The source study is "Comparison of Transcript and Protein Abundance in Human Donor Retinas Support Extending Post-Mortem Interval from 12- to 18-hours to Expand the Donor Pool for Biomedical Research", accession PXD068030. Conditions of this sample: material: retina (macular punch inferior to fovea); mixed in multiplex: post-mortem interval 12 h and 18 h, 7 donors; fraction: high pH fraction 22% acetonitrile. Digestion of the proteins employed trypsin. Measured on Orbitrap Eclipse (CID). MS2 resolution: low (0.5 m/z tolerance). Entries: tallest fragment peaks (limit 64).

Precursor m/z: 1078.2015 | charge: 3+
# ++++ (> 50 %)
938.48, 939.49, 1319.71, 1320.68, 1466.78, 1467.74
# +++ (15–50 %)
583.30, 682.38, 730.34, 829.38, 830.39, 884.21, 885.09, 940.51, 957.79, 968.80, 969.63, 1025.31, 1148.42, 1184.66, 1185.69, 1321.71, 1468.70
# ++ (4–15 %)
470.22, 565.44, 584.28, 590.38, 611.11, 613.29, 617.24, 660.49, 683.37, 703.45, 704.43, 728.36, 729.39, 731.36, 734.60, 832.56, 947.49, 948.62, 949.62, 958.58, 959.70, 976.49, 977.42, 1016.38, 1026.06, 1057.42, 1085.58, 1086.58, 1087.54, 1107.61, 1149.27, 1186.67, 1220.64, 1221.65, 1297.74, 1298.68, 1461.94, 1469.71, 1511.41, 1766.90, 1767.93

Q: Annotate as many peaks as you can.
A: 590.38 b3+ | 613.29 y6+ | 660.49 b9++ | 703.45 b4+ | 704.43 b4+ isotope | 728.36 y7+ | 729.39 y7+ isotope | 832.56 b5+ | 884.21 y16++ | 938.48 y9+ | 939.49 y9+ isotope | 947.49 b6+ | 948.62 b6+ isotope | 957.79 y17++ | 968.80 b14++ | 1025.31 b15++ | 1085.58 y10+ | 1107.61 b7+ | 1148.42 b17++ | 1184.66 y11+ | 1220.64 b8+ | 1221.65 b8+ isotope | 1297.74 y12+ | 1319.71 b9+ | 1320.68 b9+ isotope | 1466.78 b10+ | 1467.74 b10+ isotope | 1766.90 y16+

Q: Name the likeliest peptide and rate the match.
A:
1) (+304.21)-DAVLEDC(+57.02)LVM(+15.99)PDQEIVFPLDMGIVGH (confident)

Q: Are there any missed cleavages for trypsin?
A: Missed sites: 0.

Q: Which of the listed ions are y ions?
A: y6, y7, y9, y10, y11, y12, y16 and y17.